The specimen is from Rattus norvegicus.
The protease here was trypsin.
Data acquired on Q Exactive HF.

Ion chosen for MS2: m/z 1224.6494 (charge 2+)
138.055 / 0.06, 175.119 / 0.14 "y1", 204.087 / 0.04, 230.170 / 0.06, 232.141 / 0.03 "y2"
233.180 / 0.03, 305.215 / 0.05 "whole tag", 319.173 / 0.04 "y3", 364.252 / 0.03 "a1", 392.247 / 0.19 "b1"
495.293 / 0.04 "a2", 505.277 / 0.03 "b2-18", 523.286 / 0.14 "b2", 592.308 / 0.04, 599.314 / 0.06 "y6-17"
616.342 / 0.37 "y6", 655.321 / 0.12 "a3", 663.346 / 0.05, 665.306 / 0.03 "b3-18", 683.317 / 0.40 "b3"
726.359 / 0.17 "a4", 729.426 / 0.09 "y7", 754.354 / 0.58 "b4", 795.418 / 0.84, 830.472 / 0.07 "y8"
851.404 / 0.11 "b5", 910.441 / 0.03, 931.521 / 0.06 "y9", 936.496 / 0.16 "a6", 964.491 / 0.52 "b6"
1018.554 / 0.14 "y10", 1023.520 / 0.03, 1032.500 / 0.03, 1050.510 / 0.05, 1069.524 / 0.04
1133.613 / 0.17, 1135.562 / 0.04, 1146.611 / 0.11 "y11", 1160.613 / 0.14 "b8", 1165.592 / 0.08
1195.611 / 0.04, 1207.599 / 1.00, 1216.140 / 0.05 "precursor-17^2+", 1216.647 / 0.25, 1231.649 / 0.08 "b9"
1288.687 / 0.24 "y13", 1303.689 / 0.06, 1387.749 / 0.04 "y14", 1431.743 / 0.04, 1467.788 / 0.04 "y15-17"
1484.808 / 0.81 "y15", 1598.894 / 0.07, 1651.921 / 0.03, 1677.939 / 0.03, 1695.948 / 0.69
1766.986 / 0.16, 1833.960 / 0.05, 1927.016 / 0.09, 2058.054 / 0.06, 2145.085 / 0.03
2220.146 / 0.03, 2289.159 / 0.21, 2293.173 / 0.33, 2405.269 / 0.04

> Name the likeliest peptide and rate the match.
1. (tmtpro)-SMC(cam)APLPVAAQSTTLPSLSGR | 0.99

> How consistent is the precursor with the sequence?
Calculation gives m/z 1224.6491, hence an error of +0.2 ppm.

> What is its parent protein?
Leucine-rich repeat-containing protein 7 (Lrrc7, P70587), residues 539 to 559; number of other genes with the same peptide: 5.